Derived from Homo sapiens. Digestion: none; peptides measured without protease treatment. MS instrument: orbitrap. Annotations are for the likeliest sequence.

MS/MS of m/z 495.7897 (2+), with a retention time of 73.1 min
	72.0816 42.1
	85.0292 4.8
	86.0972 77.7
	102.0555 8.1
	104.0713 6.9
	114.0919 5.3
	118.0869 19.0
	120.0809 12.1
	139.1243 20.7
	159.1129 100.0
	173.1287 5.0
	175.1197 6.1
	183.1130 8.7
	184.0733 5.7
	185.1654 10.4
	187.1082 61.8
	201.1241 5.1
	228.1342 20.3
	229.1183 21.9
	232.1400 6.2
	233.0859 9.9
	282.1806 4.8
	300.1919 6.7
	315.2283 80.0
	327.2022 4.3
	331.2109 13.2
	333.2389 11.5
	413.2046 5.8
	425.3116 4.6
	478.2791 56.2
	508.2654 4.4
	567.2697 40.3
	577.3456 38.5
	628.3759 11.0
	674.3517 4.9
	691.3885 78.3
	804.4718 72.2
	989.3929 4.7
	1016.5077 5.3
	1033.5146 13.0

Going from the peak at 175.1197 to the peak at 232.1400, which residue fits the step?
Measured gap 57.0203 versus residue mass 57.0215: a match to glycine (G).

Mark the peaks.
72.08 imm V, 86.10 imm L/I, 120.08 imm F, 159.11 a2, 175.12 y1, 187.11 b2, 228.13 internal-IN, 232.14 y2, 282.18 b3-H2O, 300.19 b3, 327.20 internal-VIN, 331.21 y3, 478.28 y4, 577.35 y5, 691.39 y6, 804.47 y7

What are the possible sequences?
SVINVFVGR 0.99